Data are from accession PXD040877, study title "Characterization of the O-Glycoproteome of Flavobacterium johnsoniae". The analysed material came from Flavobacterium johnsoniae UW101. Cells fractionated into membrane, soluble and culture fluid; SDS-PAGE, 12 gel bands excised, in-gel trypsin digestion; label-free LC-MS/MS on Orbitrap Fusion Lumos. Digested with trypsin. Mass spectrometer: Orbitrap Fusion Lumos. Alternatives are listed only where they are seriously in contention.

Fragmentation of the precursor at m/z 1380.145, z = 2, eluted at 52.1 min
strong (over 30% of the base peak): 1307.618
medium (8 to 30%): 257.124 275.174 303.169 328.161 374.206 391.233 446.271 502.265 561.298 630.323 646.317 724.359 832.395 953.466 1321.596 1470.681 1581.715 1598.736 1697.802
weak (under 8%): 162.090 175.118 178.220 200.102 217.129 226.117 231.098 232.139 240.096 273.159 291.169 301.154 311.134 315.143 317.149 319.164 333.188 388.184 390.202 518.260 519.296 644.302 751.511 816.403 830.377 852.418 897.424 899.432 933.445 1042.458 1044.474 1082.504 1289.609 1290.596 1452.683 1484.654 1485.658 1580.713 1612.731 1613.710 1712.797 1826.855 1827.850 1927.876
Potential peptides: {"[Acetyl]-LYAQQWTEVQYPQETQYDLTGR": "highly likely"}
Modifications: acetylation on the N-terminus
Calculated monoisotopic mass: 2758.2875 Da
Explained intensity: 65%
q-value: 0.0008
Species: Flavobacterium johnsoniae
Residues the ladder does not order: L1-Y2, P12-Q13
Explained peaks: 175.118: y1+; 232.139: y2+; 333.188: y3+; 446.271: y4+; 561.298: y5+; 724.359: y6+; 852.418: y7+; 953.466: y8+; 1082.504: y9+; 1307.618: y11+; 1470.681: y12+; 1598.736: y13+; 1697.802: y14+; 1826.855: y15+; 319.164: b2+; 390.202: b3+; 518.260: b4+; 646.317: b5+; 832.395: b6+; 933.445: b7+; 1289.609: b10+; 1452.683: b11+; 1290.596: y11-NH3+; 1580.713: y13-H2O+; 1581.715: y13-NH3+; 301.154: b2-H2O+; 1044.474: b8-H2O+; 291.169: a2+; 200.102: int(AQ); 226.117: int(PQ); 231.098: int(TE); 257.124: int(QQ); 315.143: int(QW); 328.161: int(AQQ); 1827.850: y15+ isotope